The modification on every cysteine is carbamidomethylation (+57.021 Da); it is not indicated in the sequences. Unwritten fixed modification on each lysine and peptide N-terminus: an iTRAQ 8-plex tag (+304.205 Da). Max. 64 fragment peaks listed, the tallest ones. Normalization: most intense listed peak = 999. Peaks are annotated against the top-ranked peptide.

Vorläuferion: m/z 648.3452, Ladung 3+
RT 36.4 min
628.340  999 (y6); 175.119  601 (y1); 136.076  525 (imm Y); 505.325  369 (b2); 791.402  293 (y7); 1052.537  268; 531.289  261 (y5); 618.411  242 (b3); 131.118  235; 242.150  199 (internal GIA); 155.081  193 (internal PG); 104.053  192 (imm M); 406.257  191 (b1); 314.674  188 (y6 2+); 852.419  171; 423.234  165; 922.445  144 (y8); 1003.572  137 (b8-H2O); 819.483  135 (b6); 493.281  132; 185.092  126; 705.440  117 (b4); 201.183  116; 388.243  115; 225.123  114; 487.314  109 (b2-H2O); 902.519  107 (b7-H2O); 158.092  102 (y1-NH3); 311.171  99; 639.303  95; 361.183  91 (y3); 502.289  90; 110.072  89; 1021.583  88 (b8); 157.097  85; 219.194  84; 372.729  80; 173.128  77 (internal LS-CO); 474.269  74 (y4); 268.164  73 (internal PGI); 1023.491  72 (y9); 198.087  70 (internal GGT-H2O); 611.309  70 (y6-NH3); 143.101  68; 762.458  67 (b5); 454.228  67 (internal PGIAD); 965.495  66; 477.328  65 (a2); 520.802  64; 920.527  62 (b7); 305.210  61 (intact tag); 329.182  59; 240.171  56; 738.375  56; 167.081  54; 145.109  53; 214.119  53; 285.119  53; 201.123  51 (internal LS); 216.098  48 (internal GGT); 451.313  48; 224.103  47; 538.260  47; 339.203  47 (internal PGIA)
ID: TVLSGGTTMYPGIADR
Estimated probability: 0.99
Modified residues: only the fixed ones
Calculated monoisotopic mass: 1942.0137 Da
Error: +0.1 ppm
Backbone bonds with an ion: 14 of 15
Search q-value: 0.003
Observed mass: 1942.014 Da

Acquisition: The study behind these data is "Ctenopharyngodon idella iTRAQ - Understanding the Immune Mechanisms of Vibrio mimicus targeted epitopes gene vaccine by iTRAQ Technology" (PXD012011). The sample material stems from Ctenopharyngodon idella. Proteolysis was carried out with trypsin. Run on Q Exactive.